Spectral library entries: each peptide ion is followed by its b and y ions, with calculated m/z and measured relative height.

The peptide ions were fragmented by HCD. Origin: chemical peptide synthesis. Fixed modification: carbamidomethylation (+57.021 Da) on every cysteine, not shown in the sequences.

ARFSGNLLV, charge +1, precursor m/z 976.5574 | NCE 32
228.146	472	b2
231.170	77	y2
375.214	198	b3
462.246	143	b4
519.267	439	b5
633.310	527	b6
746.394	395	b7
749.419	110	y7
859.478	999	b8
905.520	77	y8

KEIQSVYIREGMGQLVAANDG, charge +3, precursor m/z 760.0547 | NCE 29
191.066	208	y2
305.109	250	y3
376.146	83	y4
447.183	125	y5
499.287	83	b4
586.320	83	b5
652.354	42	b11^2
685.388	250	b6
746.385	42	b13^2
810.414	833	b14^2
866.956	999	b15^2
916.490	416	b16^2
952.009	333	b17^2
987.527	125	b18^2
1044.549	83	b19^2

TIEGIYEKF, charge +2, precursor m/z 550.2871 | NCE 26
166.086	80	y1
215.139	460	b2
294.181	110	y2
344.182	70	b3
401.203	50	b4
423.224	60	y3
443.221	20	y7^2
499.763	30	y8^2
514.287	20	b5
586.287	170	y4
699.371	30	y5
756.393	270	y6
806.393	10	b7
885.435	999	y7
934.488	10	b8
998.519	30	y8

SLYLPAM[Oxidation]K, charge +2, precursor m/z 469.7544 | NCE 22
201.123	360	b2
364.187	240	b3
365.185	30	y3
369.696	180	y6^2
426.238	30	y7^2
462.238	490	y4
477.271	80	b4
575.322	280	y5
738.385	999	y6

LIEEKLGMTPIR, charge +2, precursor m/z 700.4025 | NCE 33
175.119	190	y1
227.175	350	b2
356.218	120	b3
385.256	160	y3
458.276	70	y8^2
485.261	60	b4
486.303	110	y4
522.797	30	y9^2
587.318	110	y10^2
613.356	70	b5
617.344	100	y5
643.860	120	y11^2
674.365	999	y6
726.440	120	b6
787.449	929	y7
915.544	360	y8
1044.587	310	y9
1173.630	480	y10

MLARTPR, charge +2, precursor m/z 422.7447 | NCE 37
175.119	999	y1
245.132	523	b2
272.172	404	y2
300.682	238	y5^2
357.224	262	y6^2
373.219	357	y3
472.270	285	b4

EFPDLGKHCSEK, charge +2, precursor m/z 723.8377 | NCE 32
147.113	70	y1
276.155	30	y2
277.118	80	b2
363.187	60	y3
423.200	10	y7^2
479.742	210	y8^2
523.218	100	y4
537.256	80	y9^2
585.782	999	y10^2
650.785	20	b11^2
659.304	90	b6
660.277	210	y5
788.372	60	y6
845.393	240	y7
958.477	170	y8
1073.504	100	y9
1170.557	300	y10
1300.563	10	b11

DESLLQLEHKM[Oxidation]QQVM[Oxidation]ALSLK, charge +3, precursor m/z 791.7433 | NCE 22
332.109	222	b3
654.854	222	y11^2
723.384	333	y12^2
787.905	222	y13^2
798.888	222	b13^2
844.447	444	y14^2
908.476	666	y15^2
965.018	999	y16^2
1065.077	666	y18^2
1114.058	222	b19^2